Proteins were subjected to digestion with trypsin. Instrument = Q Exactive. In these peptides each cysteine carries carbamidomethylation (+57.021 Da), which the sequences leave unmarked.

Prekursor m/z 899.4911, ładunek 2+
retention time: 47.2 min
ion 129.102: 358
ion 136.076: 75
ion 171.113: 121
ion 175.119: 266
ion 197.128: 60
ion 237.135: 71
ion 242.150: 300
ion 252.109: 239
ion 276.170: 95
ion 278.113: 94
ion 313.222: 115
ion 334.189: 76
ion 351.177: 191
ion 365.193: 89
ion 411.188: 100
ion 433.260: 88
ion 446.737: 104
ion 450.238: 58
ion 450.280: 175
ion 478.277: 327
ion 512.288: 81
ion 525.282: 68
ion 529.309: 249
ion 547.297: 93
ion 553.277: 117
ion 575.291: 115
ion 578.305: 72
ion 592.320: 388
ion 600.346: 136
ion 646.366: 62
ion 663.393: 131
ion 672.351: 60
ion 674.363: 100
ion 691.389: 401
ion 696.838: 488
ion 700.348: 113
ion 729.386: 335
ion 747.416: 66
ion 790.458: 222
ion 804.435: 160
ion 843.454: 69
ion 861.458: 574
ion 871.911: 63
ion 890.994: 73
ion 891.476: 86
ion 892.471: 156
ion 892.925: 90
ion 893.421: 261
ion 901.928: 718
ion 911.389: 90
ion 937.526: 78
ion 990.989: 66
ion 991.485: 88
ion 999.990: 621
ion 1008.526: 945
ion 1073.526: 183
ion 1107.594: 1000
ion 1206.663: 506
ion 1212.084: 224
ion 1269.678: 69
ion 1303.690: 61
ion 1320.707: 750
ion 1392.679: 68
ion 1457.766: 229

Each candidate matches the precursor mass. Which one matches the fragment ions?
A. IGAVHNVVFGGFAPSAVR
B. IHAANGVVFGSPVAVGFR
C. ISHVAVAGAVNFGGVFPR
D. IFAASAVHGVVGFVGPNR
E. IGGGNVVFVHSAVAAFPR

The answer is A. b and y ions with a match: 20 for A, 4 for B, 1 for C, 1 for D and 2 for E.

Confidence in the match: 99%
Peak identities: [(171.11, "b2"), (175.12, "y1"), (237.14, "int. VH"), (242.15, "b3"), (252.11, "int. HN"), (351.18, "int. VHN"), (365.19, "int. GAVH"), (450.28, "a5"), (478.28, "b5"), (512.29, "y5-NH3"), (529.31, "y5"), (575.29, "b6-NH3"), (592.32, "b6"), (600.35, "y6"), (663.39, "a7"), (674.36, "b7-NH3"), (691.39, "b7"), (729.39, "y14++"), (747.42, "y7"), (790.46, "b8"), (804.44, "y8"), (843.45, "y9-H2O"), (861.46, "y9"), (937.53, "b9"), (1008.53, "y10"), (1107.59, "y11"), (1206.66, "y12"), (1269.68, "b13"), (1303.69, "y13-NH3"), (1320.71, "y13"), (1457.77, "y14")]